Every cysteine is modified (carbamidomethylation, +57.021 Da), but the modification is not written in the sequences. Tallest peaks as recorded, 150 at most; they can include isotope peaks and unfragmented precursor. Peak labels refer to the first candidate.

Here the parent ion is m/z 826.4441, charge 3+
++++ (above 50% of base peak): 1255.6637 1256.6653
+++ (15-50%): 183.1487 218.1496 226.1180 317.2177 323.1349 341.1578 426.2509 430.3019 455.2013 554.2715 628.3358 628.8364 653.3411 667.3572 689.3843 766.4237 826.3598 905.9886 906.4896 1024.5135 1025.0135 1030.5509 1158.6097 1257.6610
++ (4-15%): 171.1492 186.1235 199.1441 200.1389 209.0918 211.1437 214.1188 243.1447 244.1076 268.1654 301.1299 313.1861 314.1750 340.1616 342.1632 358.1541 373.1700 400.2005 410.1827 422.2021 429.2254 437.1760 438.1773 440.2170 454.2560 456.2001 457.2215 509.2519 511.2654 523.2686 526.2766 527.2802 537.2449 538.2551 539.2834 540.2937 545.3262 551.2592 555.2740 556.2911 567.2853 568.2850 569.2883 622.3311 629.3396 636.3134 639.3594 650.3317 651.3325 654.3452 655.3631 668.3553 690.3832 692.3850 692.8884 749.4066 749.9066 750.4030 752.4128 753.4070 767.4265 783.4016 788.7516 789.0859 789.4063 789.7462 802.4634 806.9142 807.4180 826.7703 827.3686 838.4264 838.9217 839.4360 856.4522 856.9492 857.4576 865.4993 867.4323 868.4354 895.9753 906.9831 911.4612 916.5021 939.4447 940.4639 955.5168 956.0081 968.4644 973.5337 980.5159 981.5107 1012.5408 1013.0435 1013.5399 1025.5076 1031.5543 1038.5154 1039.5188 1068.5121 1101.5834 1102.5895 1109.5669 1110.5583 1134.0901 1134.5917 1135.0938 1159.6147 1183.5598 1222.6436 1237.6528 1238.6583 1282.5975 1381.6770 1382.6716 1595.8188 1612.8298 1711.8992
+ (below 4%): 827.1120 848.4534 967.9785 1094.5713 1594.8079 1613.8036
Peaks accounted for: 218.1496 is y2 +AK, 317.2177 is y3 +V, 430.3019 is y4 +I, 545.3262 is y5 +D, 689.3843 is y7 +GS, 802.4634 is y8 +I, 916.5021 is y9 +N, 973.5337 is y10 +G, 1030.5509 is y11 +G, 1101.5834 is y12 +A, 1158.6097 is y13 +G, 1255.6637 is y14 +P, 628.3358 is y14²⁺, 692.3850 is y15²⁺ +K, 749.4066 is y16²⁺ +N, 1612.8298 is y17 +D, 806.9142 is y17²⁺, 1711.8992 is y18 +V, 856.4522 is y18²⁺, 905.9886 is y19²⁺ +V, 955.5168 is y20²⁺ +V, 1012.5408 is y21²⁺ +N, 1134.0901 is y23²⁺ +GW, 788.7516 is y24³⁺ +P, 211.1437 is b2 +LP, 268.1654 is b3 +G, 667.3572 is b6 +WNV, 766.4237 is b7 +V, 865.4993 is b8 +V, 980.5159 is b9 +D, 1094.5713 is b10 +N, 1222.6436 is b11 +K, 838.4264 is b17²⁺, 1024.5135 is b21²⁺, 200.1389 is y2-H2O, 1237.6528 is y14-H2O, 1594.8079 is y17-H2O, 551.2592 is b5-NH3, 650.3317 is b6-NH3, 848.4534 is b8-NH3, 183.1487 is a2, 639.3594 is a6, 171.1492 is int VV-CO, 186.1235 is int NV-CO, 199.1441 is int VV, 214.1188 is int NV, 226.1180 is int PGA, 243.1447 is int NK, 244.1076 is int GW, 301.1299 is int WN, 313.1861 is int NVV, 340.1616 is int PGAGG, 341.1578 is int PGW, 373.1700 is int IGSD, 400.2005 is int WNV, 455.2013 is int PGWN, 457.2215 is int GWNV, 554.2715 is int PGWNV, 653.3411 is int PGWNVV, 342.1632 is int PGW+i, 456.2001 is int PGWN+i, 555.2740 is int PGWNV+i, 628.8364 is y14²⁺+i, 629.3396 is y14²⁺+2i, 651.3325 is b6-NH3+i, 654.3452 is int PGWNVV+i, 668.3553 is b6+i, 690.3832 is y7+i, 692.8884 is y15²⁺+i, 749.9066 is y16²⁺+i, 750.4030 is y16²⁺+2i, 767.4265 is b7+i, 789.0859 is y24³⁺+i, 807.4180 is y17²⁺+i, 838.9217 is b17²⁺+i, 856.9492 is y18²⁺+i, 857.4576 is y18²⁺+2i, 906.4896 is y19²⁺+i, 906.9831 is y19²⁺+2i, 981.5107 is b9+i, 1013.0435 is y21²⁺+i, 1013.5399 is y21²⁺+2i, 1025.0135 is b21²⁺+i, 1025.5076 is b21²⁺+2i, 1031.5543 is y11+i, 1102.5895 is y12+i, 1134.5917 is y23²⁺+i, 1135.0938 is y23²⁺+2i, 1159.6147 is y13+i, 1238.6583 is y14-H2O+i, 1256.6653 is y14+i, 1257.6610 is y14+2i, 1595.8188 is y17-H2O+i
Peptide: LPGWNVVVDNKPGAGGNIGSDIVAK (confident)
PTMs: none; Precursor error: +1.2 ppm; Matched intensity: 72%; Bonds covered: 22 of 24; Protein: Extra-cytoplasmic Solute Receptor protein (bug, Q1LIK9); Protein positions: 62-86; Observed mass: 2476.310 Da; Residues whose order the peaks leave open: G19-S20, A24-K25

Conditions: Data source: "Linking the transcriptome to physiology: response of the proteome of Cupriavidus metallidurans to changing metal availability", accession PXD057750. Sample origin: Cupriavidus metallidurans CH34. The sample: medium: Tris-buffered mineral salt medium with sodium gluconate. Proteolysis was carried out with trypsin. The fragmentation method was HCD, and the measurements were made on Orbitrap Exploris 480.